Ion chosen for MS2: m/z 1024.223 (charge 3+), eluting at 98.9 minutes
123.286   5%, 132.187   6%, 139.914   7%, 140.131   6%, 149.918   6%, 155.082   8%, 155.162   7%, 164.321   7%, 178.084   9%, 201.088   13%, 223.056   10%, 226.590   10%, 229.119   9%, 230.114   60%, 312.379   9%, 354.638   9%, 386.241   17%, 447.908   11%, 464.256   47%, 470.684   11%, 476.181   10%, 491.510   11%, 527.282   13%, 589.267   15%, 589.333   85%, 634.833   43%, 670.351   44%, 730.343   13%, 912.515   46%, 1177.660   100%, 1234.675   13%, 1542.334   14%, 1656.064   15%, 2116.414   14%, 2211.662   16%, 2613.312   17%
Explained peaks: internal GAT = 230.114; y4 = 386.241; internal PGATVT = 527.282; b5 = 589.267; y13++ = 589.333; y10 = 912.515; y13 = 1177.660; y14 = 1234.675
Proposed peptides:
1. MTIDQPALDALVAEIIAAGPPAPGATVTPAAK - about even, 60%
Observed mass: 3069.647 Da

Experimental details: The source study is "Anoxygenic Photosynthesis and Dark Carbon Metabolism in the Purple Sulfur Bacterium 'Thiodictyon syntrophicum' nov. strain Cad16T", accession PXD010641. Material from Candidatus Thiodictyon syntrophicum str. Cad16 was analysed. Experimental condition: strain: Cad16T; genome: GCA_002813775.1; material: cells from in situ dialysis bag culture; medium: autotrophic Pfennig's medium II; setting: Lake Cadagno chemocline, in situ. Digest: trypsin. The instrument was Q Exactive, and the fragmentation method was HCD.